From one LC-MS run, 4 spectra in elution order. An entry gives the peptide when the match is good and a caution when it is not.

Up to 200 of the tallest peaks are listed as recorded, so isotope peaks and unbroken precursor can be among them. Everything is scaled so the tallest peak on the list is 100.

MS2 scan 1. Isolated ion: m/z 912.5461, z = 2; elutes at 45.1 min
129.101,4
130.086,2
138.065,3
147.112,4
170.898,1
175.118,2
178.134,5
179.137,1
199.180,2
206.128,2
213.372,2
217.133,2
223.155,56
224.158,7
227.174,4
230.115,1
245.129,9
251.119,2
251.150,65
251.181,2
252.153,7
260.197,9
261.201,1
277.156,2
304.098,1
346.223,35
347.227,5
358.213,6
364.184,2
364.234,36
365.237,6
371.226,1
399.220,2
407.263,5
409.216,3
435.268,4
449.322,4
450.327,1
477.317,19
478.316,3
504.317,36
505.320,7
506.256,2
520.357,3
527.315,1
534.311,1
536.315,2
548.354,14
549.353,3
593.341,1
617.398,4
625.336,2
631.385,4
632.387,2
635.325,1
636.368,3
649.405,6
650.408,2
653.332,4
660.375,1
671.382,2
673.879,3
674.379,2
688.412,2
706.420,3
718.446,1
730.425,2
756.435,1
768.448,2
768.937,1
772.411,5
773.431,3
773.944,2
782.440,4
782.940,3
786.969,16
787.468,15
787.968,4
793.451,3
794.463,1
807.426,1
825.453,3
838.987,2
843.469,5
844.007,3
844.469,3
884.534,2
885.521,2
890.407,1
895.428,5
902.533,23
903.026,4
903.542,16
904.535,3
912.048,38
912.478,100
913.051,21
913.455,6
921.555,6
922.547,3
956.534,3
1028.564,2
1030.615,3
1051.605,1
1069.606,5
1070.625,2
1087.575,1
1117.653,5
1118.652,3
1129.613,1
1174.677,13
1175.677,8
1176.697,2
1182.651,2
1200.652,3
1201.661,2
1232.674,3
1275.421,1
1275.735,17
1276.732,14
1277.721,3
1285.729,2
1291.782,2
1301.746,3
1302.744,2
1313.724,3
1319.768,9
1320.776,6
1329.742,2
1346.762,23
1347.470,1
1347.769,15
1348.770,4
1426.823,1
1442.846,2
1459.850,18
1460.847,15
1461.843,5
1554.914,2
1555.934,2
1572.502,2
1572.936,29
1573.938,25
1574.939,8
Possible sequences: {"HIIIATGSKPSTLPFIK via the M+1 peak": "firm"}
Formula: C86H143N21O22; Backbone bonds with an ion: 14 of 16; Measured neutral mass: 1823.078 Da (M+1 peak)
Ions assigned: 251.15 (b(2)), 223.16 (a(2)), 364.23 (b(3)), 504.32 (y(4)), 346.22 (b(3)-18), 1572.94 (y(15)), 1573.94 (y(15) isotope), 1346.76 (y(13)), 902.53 (y(8)), 477.32 (b(4)), 1459.85 (y(14)), 1275.74 (y(12)), 903.54 (y(8) isotope), 786.97 (y(15)^2+), 1347.77 (y(13) isotope), 1460.85 (y(14) isotope), 787.47 (y(15)^2+ isotope), 1276.73 (y(12) isotope), 548.35 (b(5)), 1174.68 (y(11)), 245.13 (internal PF), 1319.77 (b(13)), 260.20 (y(2)), 1175.68 (y(11) isotope), 1574.94 (y(15) 2nd isotope), 252.15 (b(2) isotope), 224.16 (a(2) isotope), 505.32 (y(4) isotope), 365.24 (b(3) isotope), 1320.78 (b(13) isotope), 649.41 (b(6)), 921.56 (b(9)), 358.21 (internal LPF), 347.23 (b(3)-18 isotope), 1117.65 (y(10)), 1461.84 (y(14) 2nd isotope), 407.26 (y(3)), 617.40 (y(5)), 631.39 (b(6)-18), 129.10 (y(1)-18), 147.11 (y(1)), 782.44 (b(15)^2+), 1348.77 (y(13) 2nd isotope), 227.17 (internal II), 787.97 (y(15)^2+ 2nd isotope), 449.32 (a(4)), 782.94 (b(15)^2+ isotope), 673.88 (y(13)^2+), 1030.62 (y(9)), 1301.75 (b(13)-18), 773.43 (b(15)-18^2+), 1118.65 (y(10) isotope), 706.42 (b(7)), 549.35 (b(5) isotope), 793.45 (b(8)), 520.36 (a(5)), 688.41 (b(7)-18), 130.09 (y(1)-17), 1554.91 (y(15)-18), 674.38 (y(13)^2+ isotope), 199.18 (internal II-28), 1302.74 (b(13)-18 isotope), 399.22 (internal PSTL), 730.43 (y(14)^2+), 838.99 (b(16)^2+), 650.41 (b(6) isotope), 1329.74 (y(13)-17), 773.94 (b(15)-17^2+), 217.13 (internal PF-28), 884.53 (y(8)-18), 632.39 (b(6)-18 isotope), 450.33 (a(4) isotope), 261.20 (y(2) isotope), 718.45 (y(6)), 230.12 (internal ATG), 660.38 (b(13)^2+)

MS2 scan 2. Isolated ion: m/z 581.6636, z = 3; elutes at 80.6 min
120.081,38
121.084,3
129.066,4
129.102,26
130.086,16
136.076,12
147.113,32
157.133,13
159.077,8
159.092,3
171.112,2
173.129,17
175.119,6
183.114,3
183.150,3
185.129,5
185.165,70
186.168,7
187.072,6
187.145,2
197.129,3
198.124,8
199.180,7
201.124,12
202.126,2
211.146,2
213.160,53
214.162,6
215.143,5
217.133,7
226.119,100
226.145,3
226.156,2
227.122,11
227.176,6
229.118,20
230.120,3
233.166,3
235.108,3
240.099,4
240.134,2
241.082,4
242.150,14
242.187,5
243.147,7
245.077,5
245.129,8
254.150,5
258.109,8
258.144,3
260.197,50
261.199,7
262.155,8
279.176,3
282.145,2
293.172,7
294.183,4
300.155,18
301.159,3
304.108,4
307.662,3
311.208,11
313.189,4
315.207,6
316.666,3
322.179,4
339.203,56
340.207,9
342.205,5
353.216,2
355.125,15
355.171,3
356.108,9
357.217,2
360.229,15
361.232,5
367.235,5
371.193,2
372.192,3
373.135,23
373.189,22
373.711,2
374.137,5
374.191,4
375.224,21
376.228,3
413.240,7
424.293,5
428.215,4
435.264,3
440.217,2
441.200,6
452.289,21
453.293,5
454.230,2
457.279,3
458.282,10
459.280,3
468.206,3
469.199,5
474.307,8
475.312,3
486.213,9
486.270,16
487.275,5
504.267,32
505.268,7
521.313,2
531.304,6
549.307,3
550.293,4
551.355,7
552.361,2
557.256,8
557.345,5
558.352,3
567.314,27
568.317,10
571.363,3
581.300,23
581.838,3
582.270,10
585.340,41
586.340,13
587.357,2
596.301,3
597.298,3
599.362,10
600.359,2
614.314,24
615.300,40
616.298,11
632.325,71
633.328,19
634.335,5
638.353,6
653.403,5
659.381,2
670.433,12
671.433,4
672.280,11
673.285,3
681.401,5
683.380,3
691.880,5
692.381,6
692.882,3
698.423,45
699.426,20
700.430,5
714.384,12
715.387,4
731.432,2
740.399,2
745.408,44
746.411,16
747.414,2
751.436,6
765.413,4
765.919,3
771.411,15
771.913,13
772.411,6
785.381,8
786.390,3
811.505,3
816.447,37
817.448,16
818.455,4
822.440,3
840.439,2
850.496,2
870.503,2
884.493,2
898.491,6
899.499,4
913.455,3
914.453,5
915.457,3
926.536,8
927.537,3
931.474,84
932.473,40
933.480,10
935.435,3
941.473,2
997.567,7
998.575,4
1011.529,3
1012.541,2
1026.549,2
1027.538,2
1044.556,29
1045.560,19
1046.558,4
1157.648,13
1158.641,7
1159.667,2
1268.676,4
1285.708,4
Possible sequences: {"LVFPQILDAIQEDIK via the M+1 peak": "firm"}
Formula: C81H132N18O24; Backbone bonds with an ion: 13 of 14; Measured neutral mass: 1741.969 Da (M+1 peak)
Ions assigned: 226.12 (internal PQ), 931.47 (y(8)), 632.33 (y(5)), 185.17 (a(2)), 339.20 (internal PQI), 213.16 (b(2)), 260.20 (y(2)), 698.42 (b(6)), 745.41 (y(6)), 585.34 (b(5)), 615.30 (y(5)-17), 932.47 (y(8) isotope), 120.08 (Imm-F), 816.45 (y(7)), 147.11 (y(1)), 504.27 (y(4)), 1044.56 (y(9)), 567.31 (internal PQILD), 129.10 (y(1)-18), 614.31 (y(5)-18), 373.14 (internal QED), 373.19 (internal FPQ), 452.29 (internal PQIL), 375.22 (y(3)), 229.12 (internal LD), 699.43 (b(6) isotope), 1045.56 (y(9) isotope), 633.33 (y(5) isotope), 300.16 (internal LDA), 746.41 (y(6) isotope), 486.27 (internal FPQI), 130.09 (y(1)-17), 817.45 (y(7) isotope), 360.23 (b(3)), 355.13 (internal QED-18), 242.15 (internal QI), 157.13 (internal AI-28), 586.34 (b(5) isotope), 1157.65 (y(10)), 201.12 (internal LD-28), 670.43 (a(6)), 616.30 (y(5)-17 isotope), 227.12 (internal PQ isotope), 568.32 (internal PQILD isotope), 933.48 (y(8) 2nd isotope), 340.21 (internal PQI isotope), 198.12 (internal PQ-28), 926.54 (b(8)), 159.08 (internal DA-28), 245.13 (internal FP), 258.11 (internal QE), 217.13 (internal FP-28), 1158.64 (y(10) isotope), 997.57 (b(9)), 261.20 (y(2) isotope), 413.24 (internal ILDA), 505.27 (y(4) isotope), 186.17 (a(2) isotope), 199.18 (internal IL-28), 214.16 (b(2) isotope), 638.35 (internal PQILDA), 692.38 (y(12)^2+ isotope), 187.07 (internal DA), 227.18 (internal IL), 681.40 (b(6)-17), 914.45 (y(8)-17), 245.08 (internal ED), 242.19 (y(2)-18), 691.88 (y(12)^2+), 185.13 (internal AI), 557.35 (a(5)), 634.34 (y(5) 2nd isotope), 487.28 (internal FPQI isotope), 700.43 (b(6) 2nd isotope), 374.14 (internal QED isotope), 453.29 (internal PQIL isotope), 361.23 (b(3) isotope), 342.21 (internal ILD), 765.41 (y(13)^2+), 1046.56 (y(9) 2nd isotope), 671.43 (a(6) isotope), 428.22 (internal DAIQ), 818.46 (y(7) 2nd isotope), 998.58 (b(9) isotope), 1268.68 (y(11)-17), 1285.71 (y(11)), 313.19 (internal AIQ), 374.19 (internal FPQ isotope), 240.10 (internal QE-18), 915.46 (y(8)-17 isotope), 376.23 (y(3) isotope), 811.51 (b(7)), 121.08 (Imm-F isotope), 692.88 (y(12)^2+ 2nd isotope), 913.46 (y(8)-18), 307.66 (y(5)-18^2+), 457.28 (b(4)), 765.92 (y(13)^2+ isotope), 301.16 (internal LDA isotope), 927.54 (b(8) isotope), 558.35 (a(5) isotope), 230.12 (internal LD isotope), 316.67 (y(5)^2+), 1026.55 (y(9)-18), 747.41 (y(6) 2nd isotope), 371.19 (internal IQE), 357.22 (y(3)-18), 202.13 (internal LD-28 isotope), 1027.54 (y(9)-17)

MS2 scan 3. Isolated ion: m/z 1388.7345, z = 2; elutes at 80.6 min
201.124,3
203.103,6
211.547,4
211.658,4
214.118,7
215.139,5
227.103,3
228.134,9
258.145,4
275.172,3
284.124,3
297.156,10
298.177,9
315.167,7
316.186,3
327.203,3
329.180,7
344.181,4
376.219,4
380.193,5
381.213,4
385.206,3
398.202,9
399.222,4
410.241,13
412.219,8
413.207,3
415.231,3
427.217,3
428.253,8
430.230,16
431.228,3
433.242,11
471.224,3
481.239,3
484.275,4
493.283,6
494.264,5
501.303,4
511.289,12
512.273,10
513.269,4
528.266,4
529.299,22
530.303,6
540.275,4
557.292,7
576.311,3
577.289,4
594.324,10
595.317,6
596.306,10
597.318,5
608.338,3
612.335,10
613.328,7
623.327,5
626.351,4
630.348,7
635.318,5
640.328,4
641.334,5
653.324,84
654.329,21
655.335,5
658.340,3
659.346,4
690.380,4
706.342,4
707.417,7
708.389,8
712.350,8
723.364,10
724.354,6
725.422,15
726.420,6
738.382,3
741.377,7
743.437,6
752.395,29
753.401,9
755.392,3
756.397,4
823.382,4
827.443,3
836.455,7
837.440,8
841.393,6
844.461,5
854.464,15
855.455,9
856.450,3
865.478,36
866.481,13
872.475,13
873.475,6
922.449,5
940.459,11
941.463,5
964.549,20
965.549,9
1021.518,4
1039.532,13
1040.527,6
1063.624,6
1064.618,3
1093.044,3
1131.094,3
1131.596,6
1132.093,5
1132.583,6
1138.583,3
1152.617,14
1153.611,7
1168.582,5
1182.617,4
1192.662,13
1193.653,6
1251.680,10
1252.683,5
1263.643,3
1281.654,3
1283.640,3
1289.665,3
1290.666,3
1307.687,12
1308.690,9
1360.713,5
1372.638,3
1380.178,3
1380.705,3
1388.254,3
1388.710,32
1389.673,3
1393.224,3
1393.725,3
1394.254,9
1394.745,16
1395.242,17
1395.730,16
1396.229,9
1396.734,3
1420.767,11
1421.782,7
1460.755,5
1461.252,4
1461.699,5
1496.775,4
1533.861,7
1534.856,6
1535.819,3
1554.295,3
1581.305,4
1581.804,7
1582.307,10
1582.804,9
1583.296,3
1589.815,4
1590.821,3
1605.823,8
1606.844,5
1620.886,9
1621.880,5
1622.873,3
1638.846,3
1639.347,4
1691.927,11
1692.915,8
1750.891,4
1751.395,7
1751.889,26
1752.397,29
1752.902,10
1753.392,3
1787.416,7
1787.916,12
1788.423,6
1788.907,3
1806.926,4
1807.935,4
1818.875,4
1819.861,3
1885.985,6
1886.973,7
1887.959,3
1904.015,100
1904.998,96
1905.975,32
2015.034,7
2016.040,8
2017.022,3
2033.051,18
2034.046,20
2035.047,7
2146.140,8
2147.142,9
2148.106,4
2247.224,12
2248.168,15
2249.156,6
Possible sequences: {"TTINVTLEPDASLLDEVVLVGYGTQK via the M+1 peak": "firm"}
Formula: C123H203N29O43; Backbone bonds with an ion: 22 of 25; Measured neutral mass: 2775.454 Da (M+1 peak)
Ions assigned: 1904.02 (y(18)), 653.32 (y(6)), 865.48 (y(8)), 752.40 (y(7)), 529.30 (b(5)), 654.33 (y(6) isotope), 964.55 (y(9)), 2034.05 (y(19) isotope), 2033.05 (y(19)), 430.23 (b(4)), 725.42 (b(7)-18), 854.46 (b(8)-18), 866.48 (y(8) isotope), 1192.66 (y(11)), 872.48 (b(8)), 511.29 (b(5)-18), 1307.69 (y(12)), 1420.77 (y(13)), 433.24 (y(4)), 1691.93 (y(16)), 612.34 (b(6)-18), 512.27 (b(5)-17), 596.31 (y(5)), 297.16 (internal NVT-18), 298.18 (b(3)-18), 1620.89 (y(15)), 753.40 (y(7) isotope), 1308.69 (y(12) isotope), 2147.14 (y(20) isotope), 855.46 (b(8)-17), 965.55 (y(9) isotope), 228.13 (internal IN), 2016.04 (y(19)-18 isotope), 428.25 (internal TINV), 2146.14 (y(20)), 412.22 (b(4)-18), 2015.03 (y(19)-18), 1421.78 (y(13) isotope), 2035.05 (y(19) 2nd isotope), 214.12 (internal NV), 329.18 (internal TIN), 1886.97 (y(18)-18 isotope), 630.35 (b(6)), 315.17 (internal NVT), 1533.86 (y(14)), 613.33 (b(6)-17), 1063.62 (y(10)), 743.44 (b(7)), 873.48 (b(8) isotope), 203.10 (b(2)), 1885.99 (y(18)-18), 530.30 (b(5) isotope), 726.42 (b(7)-18 isotope), 1534.86 (y(14) isotope), 1621.88 (y(15) isotope), 635.32 (y(6)-18), 215.14 (internal TI), 655.34 (y(6) 2nd isotope), 501.30 (a(5)), 258.15 (y(2)-17), 344.18 (internal TLE), 376.22 (y(3)), 327.20 (internal INV), 413.21 (b(4)-17), 201.12 (internal VT), 415.23 (y(4)-18), 316.19 (b(3)), 1064.62 (y(10) isotope), 284.12 (internal PDA), 1289.67 (y(12)-18), 1290.67 (y(12)-18 isotope), 227.10 (internal EP), 1622.87 (y(15) 2nd isotope), 275.17 (y(2))

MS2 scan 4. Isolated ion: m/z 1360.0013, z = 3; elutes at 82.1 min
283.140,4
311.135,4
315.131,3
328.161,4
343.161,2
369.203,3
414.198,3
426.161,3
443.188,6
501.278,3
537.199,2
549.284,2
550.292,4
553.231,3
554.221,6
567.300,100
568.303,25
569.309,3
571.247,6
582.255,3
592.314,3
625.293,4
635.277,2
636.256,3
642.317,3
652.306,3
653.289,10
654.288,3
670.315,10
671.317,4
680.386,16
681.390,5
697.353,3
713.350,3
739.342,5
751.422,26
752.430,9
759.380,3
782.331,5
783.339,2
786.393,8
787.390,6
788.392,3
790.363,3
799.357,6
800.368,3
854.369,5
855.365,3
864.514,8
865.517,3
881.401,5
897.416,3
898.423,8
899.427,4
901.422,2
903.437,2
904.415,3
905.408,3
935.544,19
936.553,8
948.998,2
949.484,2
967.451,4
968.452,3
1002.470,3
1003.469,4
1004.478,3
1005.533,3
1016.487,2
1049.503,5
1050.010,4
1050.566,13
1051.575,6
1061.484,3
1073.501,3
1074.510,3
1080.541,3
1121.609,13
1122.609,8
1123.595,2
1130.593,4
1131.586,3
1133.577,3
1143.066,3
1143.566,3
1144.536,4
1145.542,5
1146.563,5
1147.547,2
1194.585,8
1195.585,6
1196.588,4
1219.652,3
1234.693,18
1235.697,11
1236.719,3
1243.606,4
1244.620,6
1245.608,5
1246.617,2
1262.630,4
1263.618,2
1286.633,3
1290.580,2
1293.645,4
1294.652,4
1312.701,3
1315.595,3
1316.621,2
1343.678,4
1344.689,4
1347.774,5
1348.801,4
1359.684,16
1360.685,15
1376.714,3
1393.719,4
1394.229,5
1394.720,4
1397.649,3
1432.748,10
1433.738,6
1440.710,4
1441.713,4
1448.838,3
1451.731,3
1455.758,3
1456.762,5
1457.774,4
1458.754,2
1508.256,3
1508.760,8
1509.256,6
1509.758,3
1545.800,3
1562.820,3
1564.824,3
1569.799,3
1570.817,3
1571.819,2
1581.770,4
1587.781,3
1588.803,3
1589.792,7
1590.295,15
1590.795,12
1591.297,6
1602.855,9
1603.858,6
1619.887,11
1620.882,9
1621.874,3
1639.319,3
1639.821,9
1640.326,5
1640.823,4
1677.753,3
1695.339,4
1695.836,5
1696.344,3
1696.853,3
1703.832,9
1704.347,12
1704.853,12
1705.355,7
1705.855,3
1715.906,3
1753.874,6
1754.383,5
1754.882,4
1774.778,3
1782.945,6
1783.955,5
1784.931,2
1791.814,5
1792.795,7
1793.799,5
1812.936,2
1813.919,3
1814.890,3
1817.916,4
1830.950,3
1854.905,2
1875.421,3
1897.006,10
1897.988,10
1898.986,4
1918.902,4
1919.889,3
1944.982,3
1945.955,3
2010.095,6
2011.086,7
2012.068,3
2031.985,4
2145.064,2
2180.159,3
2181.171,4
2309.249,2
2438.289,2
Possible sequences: {"ANAADQVEVYNDYSVEQ(deam)GIINYGNTILADAIAIPTHGR via the M+1 peak": "speculative", "ANAADQVEVYNDYSVEQGIINYGNTILADAIAIPTHGR via the M+2 peak": "speculative", "ANAADQVEVYN(deam)DYSVEQGIINYGNTILADAIAIPTHGR via the M+1 peak": "speculative", "ANAADQVEVYNDYSVEQGIIN(deam)YGNTILADAIAIPTHGR via the M+1 peak": "speculative"}
Measured neutral mass: 4076.982 Da (M+1 peak)
Ions assigned, taking the likeliest candidate: 567.30 (y(5)), 751.42 (y(7)), 568.30 (y(5) isotope), 935.54 (y(9)), 1234.69 (y(12)), 680.39 (y(6)), 1121.61 (y(11)), 1050.57 (y(10)), 1619.89 (y(16)), 1235.70 (y(12) isotope), 670.32 (b(7)), 1897.01 (y(18)), 653.29 (b(7)-17), 1620.88 (y(16) isotope), 1602.86 (y(16)-17), 752.43 (y(7) isotope), 1639.82 (y(30)^2+), 1122.61 (y(11) isotope), 898.42 (b(9)), 1508.76 (y(28)^2+), 936.55 (y(9) isotope), 864.51 (y(8)), 2011.09 (y(19) isotope), 2010.10 (y(19)), 571.25 (b(6)), 799.36 (b(8)), 1753.87 (y(32)^2+), 554.22 (b(6)-17), 443.19 (b(5)), 1509.26 (y(28)^2+ isotope), 1782.95 (y(17)), 1051.58 (y(10) isotope), 1603.86 (y(16)-17 isotope), 782.33 (b(8)-17), 1347.77 (y(13)), 1640.33 (y(30)^2+ isotope), 1695.84 (y(31)-18^2+ isotope), 881.40 (b(9)-17), 1754.38 (y(32)^2+ isotope), 1783.96 (y(17) isotope), 681.39 (y(6) isotope), 1817.92 (y(33)^2+), 1695.34 (y(31)-18^2+), 671.32 (b(7) isotope), 550.29 (y(5)-18 isotope), 311.14 (b(4)-17), 2181.17 (y(21) isotope), 328.16 (b(4)), 1640.82 (y(30)^2+ 2nd isotope), 899.43 (b(9) isotope), 1581.77 (y(29)-17^2+), 1754.88 (y(32)^2+ 2nd isotope), 1312.70 (y(25)^2+), 1005.53 (y(19)^2+), 652.31 (b(7)-18), 1448.84 (y(14)), 1219.65 (y(23)^2+), 1061.48 (b(10)), 800.37 (b(8) isotope), 1451.73 (y(27)^2+), 315.13 (internal ADQ), 865.52 (y(8) isotope), 426.16 (b(5)-17), 369.20 (y(3)), 569.31 (y(5) 2nd isotope), 1696.85 (y(31)-18^2+ 3rd isotope), 642.32 (a(7)), 553.23 (b(6)-18), 654.29 (b(7)-17 isotope), 1696.34 (y(31)-18^2+ 2nd isotope), 1621.87 (y(16) 2nd isotope), 1509.76 (y(28)^2+ 2nd isotope), 1875.42 (y(34)^2+), 2180.16 (y(21)), 414.20 (internal ADQV), 549.28 (y(5)-18), 2438.29 (y(23)), 2309.25 (y(22)), 949.00 (y(18)^2+), 343.16 (internal DQV), 1290.58 (b(12)), 783.34 (b(8)-17 isotope)

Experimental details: Sample from Maribacter sp. MAR_2009_72. The sample: strain: MAR_2009_72 (DSM 29384); material: cells; medium: HaHa_100V with 0.3 g/L casamino acids; treatment: galactose; dose: 2 g/L; time: harvest at OD600 0.25. Proteolysis: trypsin. Peptides were fragmented with HCD and the spectra were recorded on Q Exactive HF.